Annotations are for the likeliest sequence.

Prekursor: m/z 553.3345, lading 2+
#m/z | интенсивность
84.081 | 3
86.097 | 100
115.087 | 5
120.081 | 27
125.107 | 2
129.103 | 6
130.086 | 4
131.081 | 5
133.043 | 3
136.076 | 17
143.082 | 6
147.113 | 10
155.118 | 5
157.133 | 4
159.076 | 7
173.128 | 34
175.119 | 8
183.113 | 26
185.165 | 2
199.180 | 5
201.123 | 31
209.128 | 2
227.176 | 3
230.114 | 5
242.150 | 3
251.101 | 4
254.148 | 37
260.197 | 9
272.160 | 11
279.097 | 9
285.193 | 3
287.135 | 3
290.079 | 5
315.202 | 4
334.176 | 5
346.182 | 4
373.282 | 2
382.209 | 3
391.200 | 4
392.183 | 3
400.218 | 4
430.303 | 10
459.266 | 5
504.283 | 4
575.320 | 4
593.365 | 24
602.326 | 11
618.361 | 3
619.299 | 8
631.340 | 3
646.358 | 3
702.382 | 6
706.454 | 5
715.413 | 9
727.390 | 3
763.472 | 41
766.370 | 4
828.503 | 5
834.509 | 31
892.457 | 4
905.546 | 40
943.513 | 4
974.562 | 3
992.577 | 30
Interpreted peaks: 147.113 y1; 260.197 y2; 373.282 y3; 430.303 y4; 593.365 y5; 706.454 y6; 763.472 y7; 834.509 y8; 905.546 y9; 992.577 y10; 201.123 b2; 272.160 b3; 400.218 b5; 129.103 y1-H2O; 130.086 y1-NH3; 974.562 y10-H2O; 183.113 b2-H2O; 254.148 b3-H2O; 382.209 b5-H2O; 173.128 a2; 115.087 internal AA-CO; 131.081 internal SA-CO; 143.082 internal AA; 159.076 internal SA; 199.180 internal IL-CO; 227.176 internal IL; 230.114 internal SAA; 242.150 internal AGI; 287.135 internal SAAG; 334.176 internal GIY; 391.200 internal GIYG; 84.081 immonium K-NH3; 86.097 immonium L/I; 136.076 immonium Y
Best candidate: LSAAGIYGILK
Estimated confidence: secure, 99%
Alternative assignments: none
PTMs: none | Formula: C52H88N12O14 | Monoisotopic mass: 1104.6543 Da | Bond coverage: 10 of 10 | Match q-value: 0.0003 | Precursor neutral mass: 1104.654 Da | Order not shown by the fragments: none

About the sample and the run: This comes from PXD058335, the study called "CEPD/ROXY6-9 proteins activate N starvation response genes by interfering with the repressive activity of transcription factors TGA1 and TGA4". The sample material stems from Arabidopsis thaliana. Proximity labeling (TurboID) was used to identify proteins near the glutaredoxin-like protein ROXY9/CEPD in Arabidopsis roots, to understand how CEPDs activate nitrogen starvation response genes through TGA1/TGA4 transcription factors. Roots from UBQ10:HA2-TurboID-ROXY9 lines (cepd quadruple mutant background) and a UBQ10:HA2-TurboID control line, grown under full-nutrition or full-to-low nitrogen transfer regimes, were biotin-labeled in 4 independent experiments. Experimental condition: strain: Col-0; material: root; treatment: biotin 150 µM, 1 h; extract: streptavidin pull-down of biotinylated proteins. Proteins were subjected to digestion with trypsin. Note that the instrument was Q Exactive HF. Charge deconvolution was applied to those fragments whose charge was readable.